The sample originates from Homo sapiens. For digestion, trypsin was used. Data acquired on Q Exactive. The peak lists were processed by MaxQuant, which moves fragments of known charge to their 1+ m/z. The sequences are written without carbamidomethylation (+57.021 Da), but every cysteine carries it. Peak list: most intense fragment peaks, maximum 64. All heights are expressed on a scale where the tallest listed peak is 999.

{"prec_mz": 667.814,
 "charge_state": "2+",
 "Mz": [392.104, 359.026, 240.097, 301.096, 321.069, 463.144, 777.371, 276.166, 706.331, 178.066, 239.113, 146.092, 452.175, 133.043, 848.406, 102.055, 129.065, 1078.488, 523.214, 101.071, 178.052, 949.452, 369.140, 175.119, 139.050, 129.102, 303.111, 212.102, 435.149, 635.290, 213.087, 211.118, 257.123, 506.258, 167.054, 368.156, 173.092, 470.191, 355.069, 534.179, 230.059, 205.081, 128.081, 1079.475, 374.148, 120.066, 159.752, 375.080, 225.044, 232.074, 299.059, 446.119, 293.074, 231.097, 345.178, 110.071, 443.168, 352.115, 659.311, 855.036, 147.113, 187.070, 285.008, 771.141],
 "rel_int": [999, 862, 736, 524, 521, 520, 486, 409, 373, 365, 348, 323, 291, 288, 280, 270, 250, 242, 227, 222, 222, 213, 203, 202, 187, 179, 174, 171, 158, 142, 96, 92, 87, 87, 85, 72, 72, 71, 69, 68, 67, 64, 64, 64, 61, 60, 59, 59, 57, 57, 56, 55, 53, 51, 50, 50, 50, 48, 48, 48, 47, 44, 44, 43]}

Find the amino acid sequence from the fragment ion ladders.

For precursor m/z 667.814 and charge 2+: neutral mass 1333.613 Da.

y-ion series, C-terminus onward, starting at 19.018 (water plus a proton):
y1 175.119: +156.101 = R
y2 276.166: +101.047 = T
y4 506.258: +230.092 = possibly E + T, or M + V
y5 635.290: +129.032 = E
y6 706.331: +71.041 = A
y7 777.371: +71.040 = A
y8 848.406: +71.035 = A
y9 949.452: +101.046 = T
y10 1078.488: +129.036 = E
Interval from the last y ion to the full peptide (MH+): 256.13 = tentatively Q + Q

Together the steps give [256.13 Da]ETAAAE[230.092 Da]TR, with each open stretch written as its mass.

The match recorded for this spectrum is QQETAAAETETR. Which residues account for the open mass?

256.13: QQ, 256.117 by calculation
230.092: TE, 230.090 by calculation
The whole peptide comes to 1333.611 Da, against 1333.613 measured.

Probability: 99%
Peaks accounted for: a1 (101.071); immonium E (102.055); y1 (175.119); b2-H2O (239.113); b2-NH3 (240.097); b2 (257.123); y2 (276.166); b3-H2O (368.156); b3-NH3 (369.140); b4-NH3 (470.191); y4 (506.258); y5 (635.290); y6 (706.331); y7 (777.371); y8 (848.406); y9 (949.452); y10 (1078.488)